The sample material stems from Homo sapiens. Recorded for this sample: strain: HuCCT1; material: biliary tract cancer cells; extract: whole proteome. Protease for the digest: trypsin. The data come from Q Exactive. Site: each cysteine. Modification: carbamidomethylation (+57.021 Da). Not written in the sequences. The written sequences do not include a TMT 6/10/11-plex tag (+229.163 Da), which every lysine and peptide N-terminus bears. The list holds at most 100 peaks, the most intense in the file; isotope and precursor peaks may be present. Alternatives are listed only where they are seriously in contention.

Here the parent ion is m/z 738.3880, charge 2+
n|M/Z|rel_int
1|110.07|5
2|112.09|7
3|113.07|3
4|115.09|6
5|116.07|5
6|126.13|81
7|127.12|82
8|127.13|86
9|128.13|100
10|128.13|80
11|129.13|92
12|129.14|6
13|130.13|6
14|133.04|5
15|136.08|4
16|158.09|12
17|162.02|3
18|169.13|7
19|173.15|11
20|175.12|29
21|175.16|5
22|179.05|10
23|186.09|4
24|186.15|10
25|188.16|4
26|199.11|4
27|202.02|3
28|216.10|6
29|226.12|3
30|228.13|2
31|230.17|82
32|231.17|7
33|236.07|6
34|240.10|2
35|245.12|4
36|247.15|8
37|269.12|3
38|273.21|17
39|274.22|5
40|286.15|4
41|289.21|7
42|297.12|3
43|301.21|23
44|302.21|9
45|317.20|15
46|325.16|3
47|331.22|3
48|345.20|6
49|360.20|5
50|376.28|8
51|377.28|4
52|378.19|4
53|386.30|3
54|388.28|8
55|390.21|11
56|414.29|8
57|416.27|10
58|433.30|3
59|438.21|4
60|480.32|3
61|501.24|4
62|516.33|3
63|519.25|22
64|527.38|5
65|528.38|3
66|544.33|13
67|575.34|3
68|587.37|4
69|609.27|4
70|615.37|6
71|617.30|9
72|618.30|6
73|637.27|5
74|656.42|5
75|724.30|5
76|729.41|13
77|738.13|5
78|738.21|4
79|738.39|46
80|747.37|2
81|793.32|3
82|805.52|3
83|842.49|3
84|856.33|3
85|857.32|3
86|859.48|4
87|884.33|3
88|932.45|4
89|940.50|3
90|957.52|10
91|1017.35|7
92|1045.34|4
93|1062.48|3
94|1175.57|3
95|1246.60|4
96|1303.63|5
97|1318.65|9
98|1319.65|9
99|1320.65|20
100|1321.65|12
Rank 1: SVQANLDQ(deam)SQR
P(correct): 0.99
Modifications: deamidation on Q8
Calculated monoisotopic mass: 1474.7579 Da
Bonds covered: 9 of 10
From protein: Inverted formin-2 (INF2, Q27J81)
Protein's organism: Homo sapiens
Order taken from the database: S9-Q10
Fragment ions: 112.09 imm(R-NH3), 126.13 reporter ion, 127.12 reporter ion, 127.13 reporter ion, 128.13 reporter ion, 128.13 reporter ion, 129.13 reporter ion, 129.14 reporter ion, 130.13 reporter ion, 158.09 y1-NH3, 175.12 y1, 230.17 cleaved tag, 231.17 cleaved tag M+1, 286.15 y2-NH3, 289.21 a1, 317.20 b1, 388.28 a2, 390.21 y3, 416.27 b2, 501.24 y4-H2O, 516.33 a3, 519.25 y4, 544.33 b3, 587.37 a4, 615.37 b4, 729.41 b5, 738.39 parent++, 747.37 y6, 842.49 b6, 932.45 y8, 940.50 b7-NH3, 957.52 b7